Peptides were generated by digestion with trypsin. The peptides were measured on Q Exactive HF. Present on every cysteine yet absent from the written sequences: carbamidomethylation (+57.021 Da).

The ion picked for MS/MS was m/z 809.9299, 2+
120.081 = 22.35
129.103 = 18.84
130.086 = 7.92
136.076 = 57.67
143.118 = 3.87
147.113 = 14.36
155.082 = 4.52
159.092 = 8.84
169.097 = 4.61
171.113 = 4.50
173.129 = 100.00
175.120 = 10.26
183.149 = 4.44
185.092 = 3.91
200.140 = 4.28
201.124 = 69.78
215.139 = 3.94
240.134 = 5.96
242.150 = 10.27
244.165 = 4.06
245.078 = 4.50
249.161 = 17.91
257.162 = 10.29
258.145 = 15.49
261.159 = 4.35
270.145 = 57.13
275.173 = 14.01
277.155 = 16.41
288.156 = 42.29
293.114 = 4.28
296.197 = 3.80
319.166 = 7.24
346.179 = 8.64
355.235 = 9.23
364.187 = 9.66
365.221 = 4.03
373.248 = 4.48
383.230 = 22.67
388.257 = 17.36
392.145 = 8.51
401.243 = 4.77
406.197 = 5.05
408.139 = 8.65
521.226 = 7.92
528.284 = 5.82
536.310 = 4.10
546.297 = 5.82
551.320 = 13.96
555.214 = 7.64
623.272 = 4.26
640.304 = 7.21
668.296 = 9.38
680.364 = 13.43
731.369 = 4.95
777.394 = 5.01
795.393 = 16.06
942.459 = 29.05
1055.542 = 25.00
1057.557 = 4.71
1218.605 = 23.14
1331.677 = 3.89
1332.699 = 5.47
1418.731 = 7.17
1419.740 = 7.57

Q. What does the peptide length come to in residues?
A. 13 residues in total.

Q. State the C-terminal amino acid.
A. Lysine (K)

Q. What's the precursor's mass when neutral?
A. The calculation (m/z − 1.00728) × 2 returns 1617.845 Da.

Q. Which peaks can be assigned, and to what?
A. F immonium = 120.081; y1-H2O = 129.103; y1-NH3 = 130.086; Y immonium = 136.076; y1 = 147.113; a2 = 173.129; b2 = 201.124; int LQ = 242.150; int DE = 245.078; int LY-CO = 249.161; y2-H2O = 257.162; y2-NH3 = 258.145; int LF = 261.159; b3-H2O = 270.145; y2 = 275.173; int LY = 277.155; b3 = 288.156; int EY = 293.114; int SLY-H2O = 346.179; int SLY = 364.187; a4 = 373.248; b4-H2O = 383.230; y3 = 388.257; int FDE = 392.145; b4 = 401.243; int EYL = 406.197; int DEY = 408.139; int DEYL = 521.226; b5-H2O = 546.297; y4 = 551.320; int FDEY = 555.214; y5 = 680.364; y6 = 795.393; y7 = 942.459; y8 = 1055.542; y9 = 1218.605; y11 = 1418.731; y11+i = 1419.740

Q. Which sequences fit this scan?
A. {"SLSLYLFDEYLQK": "very high"}

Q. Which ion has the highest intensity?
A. The ion a2 gives the peak at m/z 173.129; it corresponds to the first 2 residues (SL), charge 1+, minus CO.

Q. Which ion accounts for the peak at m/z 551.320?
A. m/z 551.320 represents y4, namely the last 4 residues (YLQK), charge 1+.

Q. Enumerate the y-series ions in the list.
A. y1, y2, y3, y4, y5, y6, y7, y8, y9 and y11.

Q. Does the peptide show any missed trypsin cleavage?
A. None.